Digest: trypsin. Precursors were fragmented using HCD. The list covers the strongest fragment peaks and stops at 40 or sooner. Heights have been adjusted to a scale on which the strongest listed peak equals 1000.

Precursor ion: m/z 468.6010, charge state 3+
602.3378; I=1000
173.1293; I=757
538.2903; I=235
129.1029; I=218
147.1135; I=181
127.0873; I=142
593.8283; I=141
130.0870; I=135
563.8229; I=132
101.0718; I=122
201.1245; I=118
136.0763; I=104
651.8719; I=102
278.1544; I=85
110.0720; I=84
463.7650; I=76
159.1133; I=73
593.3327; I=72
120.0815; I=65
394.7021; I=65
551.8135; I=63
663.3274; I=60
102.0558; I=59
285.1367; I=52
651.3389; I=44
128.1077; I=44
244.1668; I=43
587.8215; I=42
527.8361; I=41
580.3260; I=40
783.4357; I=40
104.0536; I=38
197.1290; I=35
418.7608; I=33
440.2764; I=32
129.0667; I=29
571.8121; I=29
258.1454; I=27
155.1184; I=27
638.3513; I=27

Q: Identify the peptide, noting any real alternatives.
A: TVTARVIGGRDMK, probability 99%

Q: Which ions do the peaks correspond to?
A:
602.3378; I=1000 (y11^2)
173.1293; I=757 (a2)
538.2903; I=235 (?)
129.1029; I=218 (y1-H2O)
147.1135; I=181 (y1)
127.0873; I=142 (?)
593.8283; I=141 (y11-NH3^2)
130.0870; I=135 (y1-NH3)
563.8229; I=132 (b11^2)
101.0718; I=122 (?)
201.1245; I=118 (b2)
136.0763; I=104 (?)
651.8719; I=102 (y12^2)
278.1544; I=85 (y2)
110.0720; I=84 (?)
463.7650; I=76 (?)
159.1133; I=73 (?)
593.3327; I=72 (y11-H2O^2)
120.0815; I=65 (?)
394.7021; I=65 (?)
551.8135; I=63 (y10^2)
663.3274; I=60 (y6)
102.0558; I=59 (?)
285.1367; I=52 (?)
651.3389; I=44 (?)
128.1077; I=44 (?)
244.1668; I=43 (?)
587.8215; I=42 (?)
527.8361; I=41 (?)
580.3260; I=40 (?)
783.4357; I=40 (?)
104.0536; I=38 (Imm-M)
197.1290; I=35 (?)
418.7608; I=33 (?)
440.2764; I=32 (?)
129.0667; I=29 (?)
571.8121; I=29 (?)
258.1454; I=27 (?)
155.1184; I=27 (?)
638.3513; I=27 (?)

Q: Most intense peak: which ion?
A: m/z 602.3378 = y11^2; the last 11 residues (TARVIGGRDMK), charge 2+.

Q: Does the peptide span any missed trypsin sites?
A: Count: 2. Location: after R5 and R10.

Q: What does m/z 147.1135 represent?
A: m/z 147.1135 represents y1, namely the last residue (K), charge 1+.

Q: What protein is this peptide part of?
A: Protein RRP5 homolog (PDCD11, Q14690), residues 1087 to 1099.